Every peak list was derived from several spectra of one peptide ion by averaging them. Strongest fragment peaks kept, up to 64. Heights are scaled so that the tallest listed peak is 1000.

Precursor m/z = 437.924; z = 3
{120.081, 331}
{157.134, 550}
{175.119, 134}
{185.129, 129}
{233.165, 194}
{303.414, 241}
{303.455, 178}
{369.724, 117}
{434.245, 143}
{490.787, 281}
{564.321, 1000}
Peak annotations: 120.08 immonium F; 157.13 a2; 175.12 y1; 185.13 b2; 369.72 y5++; 434.25 y6++; 490.79 y7++; 564.32 y8++
Plausible peptides:
  ALFLELFFRR (high)
Modified residues: none | Molecular formula: C65H98N16O13 | Calculated mass: 1310.7499 Da | Matched intensity: 81% | Cleavages seen: 5 of 9 | Order taken from the database: A1-L2, L6-R9

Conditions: Origin (species): Escherichia coli. Fragmentation mode: HCD.